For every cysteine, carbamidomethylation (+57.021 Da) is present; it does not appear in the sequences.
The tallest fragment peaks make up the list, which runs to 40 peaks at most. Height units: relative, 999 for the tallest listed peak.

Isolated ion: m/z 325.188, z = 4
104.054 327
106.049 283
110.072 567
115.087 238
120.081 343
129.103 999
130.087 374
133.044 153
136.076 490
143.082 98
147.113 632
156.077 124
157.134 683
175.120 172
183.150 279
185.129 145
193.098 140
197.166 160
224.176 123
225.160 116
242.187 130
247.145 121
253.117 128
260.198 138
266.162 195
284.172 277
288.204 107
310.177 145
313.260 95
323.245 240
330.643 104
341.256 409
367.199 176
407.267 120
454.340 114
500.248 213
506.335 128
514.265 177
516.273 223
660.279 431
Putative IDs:
1. KLVIALCSEHK - near certain, 99%
Share of listed intensity explained: 51%
Bond coverage: 7 of 10
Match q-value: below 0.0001
Protein match: 40S ribosomal protein S12 (NCU06432, Q7RV74)
Residues: 78-88
Protein's organism: Neurospora crassa
Measured neutral mass: 1296.723 Da
Order taken from the database: K1-L2, A5-L6, S8-E9
Fragment assignments: {"129.10": "y1-H2O", "147.11": "y1", "110.07": "immonium H", "660.28": "y5", "341.26": "b3", "130.09": "y1-NH3", "284.17": "y2", "323.25": "b3-H2O", "500.25": "y4", "266.16": "y2-H2O", "133.04": "immonium C(cam)", "242.19": "b2", "224.18": "b2-H2O", "225.16": "b2-NH3", "454.34": "b4", "330.64": "y5²⁺", "313.26": "a3"}

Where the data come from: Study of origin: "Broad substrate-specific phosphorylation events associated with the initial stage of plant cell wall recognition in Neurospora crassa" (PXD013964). Organism(s): Neurospora crassa. Proteolysis: trypsin. Instrument | Q Exactive.